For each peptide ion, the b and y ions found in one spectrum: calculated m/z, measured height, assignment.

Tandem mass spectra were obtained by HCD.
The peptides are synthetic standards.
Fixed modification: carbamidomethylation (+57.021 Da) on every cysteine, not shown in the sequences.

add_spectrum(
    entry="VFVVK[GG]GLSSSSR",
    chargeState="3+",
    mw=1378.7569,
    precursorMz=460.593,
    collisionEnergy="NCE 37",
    ions=[(175.119,14,"y1+"),(247.144,43,"b2+"),(262.151,6,"y2+"),(346.213,8,"b3+"),(349.183,11,"y3+"),(436.215,20,"y4+"),(468.249,12,"y8++"),(517.783,4,"y9++"),(523.247,60,"y5+"),(636.331,16,"y6+"),(693.353,100,"y7+"),(935.490,39,"y8+"),(1034.559,13,"y9+")]
)

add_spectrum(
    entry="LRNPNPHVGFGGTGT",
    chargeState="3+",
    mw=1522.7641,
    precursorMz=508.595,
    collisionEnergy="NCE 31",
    ions=[(120.066,95,"y1+"),(177.087,34,"y2+"),(270.192,5,"b2+"),(298.169,21,"b5++"),(346.696,8,"b6++"),(384.235,14,"b3+"),(415.225,91,"b7++"),(464.759,51,"b8++"),(493.270,38,"b9++"),(566.804,34,"b10++"),(595.331,100,"b5+"),(623.826,78,"b12++"),(674.349,36,"b13++"),(692.384,4,"b6+"),(702.860,32,"b14++"),(705.847,4,"y14++"),(829.443,24,"b7+"),(928.511,8,"b8+")]
)

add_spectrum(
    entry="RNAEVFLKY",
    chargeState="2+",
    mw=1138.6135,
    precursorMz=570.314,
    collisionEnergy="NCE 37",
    ions=[(182.081,10,"y1+"),(271.151,3,"b2+"),(310.176,24,"y2+"),(342.188,4,"b3+"),(423.260,1,"y3+"),(471.231,49,"b4+"),(570.299,71,"b5+"),(717.368,100,"b6+"),(830.452,36,"b7+"),(958.547,4,"b8+")]
)

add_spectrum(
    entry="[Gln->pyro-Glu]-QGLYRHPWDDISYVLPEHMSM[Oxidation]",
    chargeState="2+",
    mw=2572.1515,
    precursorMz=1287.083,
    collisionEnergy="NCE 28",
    ions=[(521.185,25,"y4+"),(601.309,9,"b5+"),(650.227,5,"y5+"),(738.368,18,"b6+"),(747.280,100,"y6+"),(860.364,26,"y7+"),(913.947,9,"b15++"),(959.432,6,"y8+"),(1095.524,29,"b18++"),(1136.527,29,"b9+"),(1161.044,34,"b19++"),(1204.560,18,"b20++"),(1209.528,7,"y10+"),(1251.554,25,"b10+"),(1322.612,11,"y11+"),(1364.638,8,"b11+"),(1437.639,13,"y12+"),(1614.734,10,"b13+"),(1713.802,16,"b14+"),(1826.886,44,"b15+")]
)

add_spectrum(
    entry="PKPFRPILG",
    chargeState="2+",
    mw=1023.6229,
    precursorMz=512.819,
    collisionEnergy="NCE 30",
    ions=[(189.123,3,"y2+"),(226.155,28,"b2+"),(302.207,2,"y3+"),(399.260,12,"y4+"),(400.245,9,"y7++"),(464.292,7,"y8++"),(475.303,1,"b8++"),(702.430,3,"y6+"),(799.482,100,"y7+"),(836.514,1,"b7+"),(927.577,2,"y8+")]
)

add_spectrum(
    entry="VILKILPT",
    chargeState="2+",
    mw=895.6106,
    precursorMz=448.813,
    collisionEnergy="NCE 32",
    ions=[(213.160,28,"b2+"),(326.244,8,"b3+"),(330.202,100,"y3+"),(443.286,24,"y4+"),(454.339,73,"b4+"),(567.423,73,"b5+"),(684.465,60,"y6+"),(797.549,26,"y7+")]
)

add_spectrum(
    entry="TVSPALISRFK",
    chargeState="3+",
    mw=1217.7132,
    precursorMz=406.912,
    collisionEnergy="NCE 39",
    ions=[(147.113,7,"y1+"),(201.123,36,"b2+"),(288.155,6,"b3+"),(294.181,10,"y2+"),(325.703,2,"y5++"),(382.245,4,"y6++"),(417.763,2,"y7++"),(450.282,8,"y3+"),(456.245,2,"b5+"),(466.290,7,"y8++"),(537.314,75,"y4+"),(650.398,100,"y5+"),(763.482,82,"y6+"),(834.520,98,"y7+"),(931.572,8,"y8+")]
)

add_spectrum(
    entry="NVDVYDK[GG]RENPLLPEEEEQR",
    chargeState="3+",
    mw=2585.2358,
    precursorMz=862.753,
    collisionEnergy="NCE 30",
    ions=[(175.119,4,"y1+"),(214.119,24,"b2+"),(303.178,6,"y2+"),(329.146,28,"b3+"),(428.214,7,"b4+"),(432.220,3,"y3+"),(458.704,17,"y7++"),(515.246,2,"y8++"),(561.263,6,"y4+"),(617.297,2,"b9++"),(620.314,2,"y10++"),(674.318,2,"b10++"),(690.305,8,"y5+"),(779.386,4,"b12++"),(819.348,4,"y6+"),(819.908,2,"y13++"),(835.928,4,"b13++"),(916.401,100,"y7+"),(940.977,26,"y14++"),(998.490,13,"y15++"),(1029.485,23,"y8+"),(1080.022,33,"y16++"),(1129.556,17,"y17++"),(1142.569,2,"y9+"),(1187.069,52,"y18++"),(1233.586,3,"b9+"),(1239.622,7,"y10+"),(1347.629,4,"b10+")]
)